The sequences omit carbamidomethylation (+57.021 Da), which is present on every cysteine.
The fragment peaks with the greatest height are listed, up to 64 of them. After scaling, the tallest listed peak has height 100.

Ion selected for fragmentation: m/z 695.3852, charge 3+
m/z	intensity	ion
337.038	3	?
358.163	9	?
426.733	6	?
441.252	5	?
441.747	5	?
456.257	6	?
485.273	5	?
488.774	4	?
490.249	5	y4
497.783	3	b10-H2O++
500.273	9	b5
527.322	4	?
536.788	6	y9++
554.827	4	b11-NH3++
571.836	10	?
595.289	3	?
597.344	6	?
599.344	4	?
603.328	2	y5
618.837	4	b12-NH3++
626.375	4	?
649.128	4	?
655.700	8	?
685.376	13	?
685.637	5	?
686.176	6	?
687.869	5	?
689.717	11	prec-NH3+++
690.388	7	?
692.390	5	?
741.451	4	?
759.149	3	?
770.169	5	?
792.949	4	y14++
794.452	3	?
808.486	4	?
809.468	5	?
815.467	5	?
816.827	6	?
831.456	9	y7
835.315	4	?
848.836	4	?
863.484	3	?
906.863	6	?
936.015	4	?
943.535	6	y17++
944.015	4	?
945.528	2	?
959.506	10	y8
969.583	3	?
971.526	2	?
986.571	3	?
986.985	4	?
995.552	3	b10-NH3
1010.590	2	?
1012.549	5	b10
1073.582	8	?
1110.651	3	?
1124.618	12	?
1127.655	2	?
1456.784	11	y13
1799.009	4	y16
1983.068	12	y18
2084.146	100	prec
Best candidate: TPSLTKPTSVLQDLIEDVK, high
Modified residues: none
Formula: C92H158N22O32
Mass error: -3.6 ppm
Share of listed intensity explained: 48%
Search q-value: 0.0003
Protein: Glutamine rich 2 (Qrich2, A0A140LIY9)
Taxon: Mus musculus
Precursor neutral mass: 2083.134 Da

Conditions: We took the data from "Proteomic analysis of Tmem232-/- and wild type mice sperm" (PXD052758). Sample: Mus musculus. Sample conditions: material: sperm from caudal epididymis; time: 8 weeks old; multiplexed genotypes: Tmem232 knockout and wild type. The proteins had been digested by trypsin. The instrument in this experiment was timsTOF Pro. Processing: isotope clusters collapsed and converted to charge 1; other peaks left as measured.